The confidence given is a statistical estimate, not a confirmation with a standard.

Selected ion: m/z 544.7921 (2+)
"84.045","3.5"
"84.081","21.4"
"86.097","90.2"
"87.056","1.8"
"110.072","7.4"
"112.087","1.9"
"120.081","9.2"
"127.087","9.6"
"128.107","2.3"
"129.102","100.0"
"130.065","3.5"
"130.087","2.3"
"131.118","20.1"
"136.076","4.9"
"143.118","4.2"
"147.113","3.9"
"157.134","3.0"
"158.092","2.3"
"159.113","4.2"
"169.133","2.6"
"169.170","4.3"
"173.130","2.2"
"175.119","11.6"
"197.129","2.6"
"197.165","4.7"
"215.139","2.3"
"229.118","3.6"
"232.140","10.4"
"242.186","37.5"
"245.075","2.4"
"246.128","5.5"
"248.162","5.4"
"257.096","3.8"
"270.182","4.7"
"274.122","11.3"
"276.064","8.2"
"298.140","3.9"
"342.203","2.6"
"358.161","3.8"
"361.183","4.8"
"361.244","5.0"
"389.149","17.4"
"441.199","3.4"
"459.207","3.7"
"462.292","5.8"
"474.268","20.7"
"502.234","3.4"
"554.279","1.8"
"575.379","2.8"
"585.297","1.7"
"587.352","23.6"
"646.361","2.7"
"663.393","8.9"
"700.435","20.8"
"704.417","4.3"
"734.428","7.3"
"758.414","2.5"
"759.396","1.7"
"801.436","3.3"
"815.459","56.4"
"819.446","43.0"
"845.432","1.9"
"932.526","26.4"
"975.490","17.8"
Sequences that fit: {"LC[Carbamidomethyl]DLLLEGR": 0.99}
Modified residues: carbamidomethylation on C2
Elemental formula: C46H81N13O15S
Precursor error: +0.1 ppm
Explained intensity: 44%
Backbone bonds with an ion: 8 of 8
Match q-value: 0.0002
Measured neutral mass: 1087.570 Da
Residues whose order the peaks leave open: none
Fragment annotation: [(175.119, "y1"), (232.140, "y2"), (361.183, "y3"), (474.268, "y4"), (587.352, "y5"), (700.435, "y6"), (815.459, "y7"), (975.490, "y8"), (274.122, "b2"), (389.149, "b3"), (502.234, "b4"), (158.092, "y1-NH3"), (246.128, "a2"), (229.118, "int DL"), (276.064, "int C[Carbamidomethyl]D"), (342.203, "int DLL"), (84.045, "imm. E-H2O"), (86.097, "imm. L/I"), (112.087, "imm. R-NH3")]

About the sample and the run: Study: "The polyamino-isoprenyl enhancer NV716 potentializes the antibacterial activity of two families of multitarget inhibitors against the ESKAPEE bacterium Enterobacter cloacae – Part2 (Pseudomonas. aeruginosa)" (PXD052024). The biological source of the sample is Pseudomonas aeruginosa BWHPSA046. Experimental condition: strain: PAO1; material: total cell lysate; extract: streptavidin enrichment of desthiobiotin-clicked proteins. Peptides were generated by digestion with trypsin. Instrument: Q Exactive Plus. Fragment m/z values are singly charged equivalents where a charge could be assigned, and as recorded otherwise.